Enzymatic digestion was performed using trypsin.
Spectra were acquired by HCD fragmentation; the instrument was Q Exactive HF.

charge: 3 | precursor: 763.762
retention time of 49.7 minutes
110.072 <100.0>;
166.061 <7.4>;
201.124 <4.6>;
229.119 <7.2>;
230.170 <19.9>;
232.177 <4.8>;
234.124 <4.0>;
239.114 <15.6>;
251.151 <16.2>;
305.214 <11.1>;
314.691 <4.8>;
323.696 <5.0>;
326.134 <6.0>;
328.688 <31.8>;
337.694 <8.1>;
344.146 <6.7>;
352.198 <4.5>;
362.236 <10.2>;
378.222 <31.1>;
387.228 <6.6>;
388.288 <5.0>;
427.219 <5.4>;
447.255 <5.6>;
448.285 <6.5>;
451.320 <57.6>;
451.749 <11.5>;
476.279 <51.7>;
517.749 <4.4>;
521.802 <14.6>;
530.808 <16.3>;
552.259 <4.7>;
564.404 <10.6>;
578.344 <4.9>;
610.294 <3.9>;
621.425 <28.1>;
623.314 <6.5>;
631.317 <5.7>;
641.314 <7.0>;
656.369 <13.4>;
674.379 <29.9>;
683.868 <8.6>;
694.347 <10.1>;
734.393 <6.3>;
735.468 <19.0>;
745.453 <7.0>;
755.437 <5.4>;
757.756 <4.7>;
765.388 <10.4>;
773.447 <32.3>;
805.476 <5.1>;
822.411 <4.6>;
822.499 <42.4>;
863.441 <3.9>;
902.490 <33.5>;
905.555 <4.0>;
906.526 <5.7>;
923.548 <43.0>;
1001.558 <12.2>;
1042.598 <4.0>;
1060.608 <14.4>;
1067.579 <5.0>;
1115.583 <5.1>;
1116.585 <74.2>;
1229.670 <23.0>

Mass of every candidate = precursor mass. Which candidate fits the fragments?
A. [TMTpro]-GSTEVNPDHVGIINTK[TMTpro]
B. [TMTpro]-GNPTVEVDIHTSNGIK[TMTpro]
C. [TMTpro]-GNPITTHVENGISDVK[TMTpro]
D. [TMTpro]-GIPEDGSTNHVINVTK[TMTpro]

B

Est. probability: 99%
Assignments:
m/z 110.072: immonium H
m/z 1116.585: b8
m/z 451.320: y1
m/z 476.279: b2
m/z 923.548: y6
m/z 822.499: y5
m/z 902.490: b6
m/z 773.447: b5
m/z 674.379: b4
m/z 621.425: y3
m/z 1229.670: b9
m/z 735.468: y4
m/z 530.808: y7^2
m/z 251.151: internal-IH
m/z 239.114: internal-HT
m/z 521.802: y7-18^2
m/z 1060.608: y7
m/z 656.369: b4-18
m/z 1001.558: b7
m/z 305.214: intact tag
m/z 564.404: y2
m/z 362.236: b1
m/z 683.868: b10^2
m/z 229.119: internal-VE
m/z 745.453: a5
m/z 641.314: internal-PTVEVD
m/z 344.146: internal-EVD
m/z 448.285: a2
m/z 734.393: b11^2
m/z 326.134: internal-EVD-18
m/z 906.526: y6-17
m/z 427.219: internal-PTVE
m/z 755.437: b5-18
m/z 805.476: y5-17
m/z 578.344: y8-18^2
m/z 757.756: precursor-18^3
m/z 201.124: internal-TV
m/z 352.198: internal-IHT
m/z 1042.598: y7-18
m/z 863.441: b14^2